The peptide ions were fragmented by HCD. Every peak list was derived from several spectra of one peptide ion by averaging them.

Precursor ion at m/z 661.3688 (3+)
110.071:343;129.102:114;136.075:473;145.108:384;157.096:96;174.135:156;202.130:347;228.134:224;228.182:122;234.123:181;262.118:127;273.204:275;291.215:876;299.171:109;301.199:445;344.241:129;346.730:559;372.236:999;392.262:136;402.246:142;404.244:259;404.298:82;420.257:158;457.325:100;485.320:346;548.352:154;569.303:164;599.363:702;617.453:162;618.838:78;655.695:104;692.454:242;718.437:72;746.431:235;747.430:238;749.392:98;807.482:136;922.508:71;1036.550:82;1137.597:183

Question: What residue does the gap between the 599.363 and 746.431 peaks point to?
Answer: Difference 147.068, in line with phenylalanine (F) (residue mass 147.068).

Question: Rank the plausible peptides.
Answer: [+144.1021]-GVAINFVTNDDK[+144.1021]EK[+144.1021] - 0.99

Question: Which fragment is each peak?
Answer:
- 291.215: y(1)
- 420.257: y(2)
- 692.454: y(3)
- 346.730: y(3)++
- 807.482: y(4)
- 404.244: y(4)++
- 922.508: y(5)
- 1036.550: y(6)
- 1137.597: y(7)
- 569.303: y(7)++
- 618.838: y(8)++
- 749.392: y(10)++
- 202.130: b(1)
- 301.199: b(2)
- 372.236: b(3)
- 485.320: b(4)
- 599.363: b(5)
- 746.431: b(6)
- 402.246: y(2)-H2O
- 174.135: a(1)
- 273.204: a(2)
- 344.241: a(3)
- 457.325: a(4)
- 718.437: a(6)
- 655.695: precursor-NH3+++
- 228.134: int. IN
- 234.123: int. NF-CO
- 262.118: int. NF
- 299.171: int. AIN
- 145.108: intact tag